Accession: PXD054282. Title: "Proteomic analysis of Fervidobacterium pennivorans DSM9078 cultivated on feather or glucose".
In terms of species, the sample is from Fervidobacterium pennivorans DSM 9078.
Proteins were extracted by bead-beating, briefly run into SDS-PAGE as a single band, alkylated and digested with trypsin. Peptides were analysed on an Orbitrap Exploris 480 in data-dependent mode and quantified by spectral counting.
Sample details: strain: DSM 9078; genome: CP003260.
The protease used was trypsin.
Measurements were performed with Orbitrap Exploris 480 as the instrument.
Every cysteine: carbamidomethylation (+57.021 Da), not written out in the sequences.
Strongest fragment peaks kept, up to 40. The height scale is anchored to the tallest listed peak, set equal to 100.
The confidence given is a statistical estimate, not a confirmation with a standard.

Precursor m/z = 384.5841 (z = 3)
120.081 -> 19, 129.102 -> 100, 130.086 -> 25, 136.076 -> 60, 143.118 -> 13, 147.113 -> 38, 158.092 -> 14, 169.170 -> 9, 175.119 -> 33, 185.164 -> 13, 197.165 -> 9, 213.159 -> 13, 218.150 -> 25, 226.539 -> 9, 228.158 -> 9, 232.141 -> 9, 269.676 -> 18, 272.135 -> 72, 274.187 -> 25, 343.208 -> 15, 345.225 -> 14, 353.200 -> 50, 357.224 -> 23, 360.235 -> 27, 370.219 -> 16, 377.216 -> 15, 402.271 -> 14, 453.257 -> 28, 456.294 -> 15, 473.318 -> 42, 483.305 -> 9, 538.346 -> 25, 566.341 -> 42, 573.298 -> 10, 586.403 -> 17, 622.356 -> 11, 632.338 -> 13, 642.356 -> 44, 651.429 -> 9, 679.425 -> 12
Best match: AARPGILIGRK
Probability correct: 99%
Mods: none; Elemental formula: C51H94N18O12; Precursor neutral mass: 1150.730 Da; Termini: one end was not made by the enzyme
Matched peaks: y1-H2O at 129.102, b6 at 566.341, y4 at 473.318, y1 at 147.113, b5 at 453.257, y3 at 360.235, a6 at 538.346, y1-NH3 at 130.086, y5 at 586.403, y4-NH3 at 456.294, y3-NH3 at 343.208, b7 at 679.425, a7 at 651.429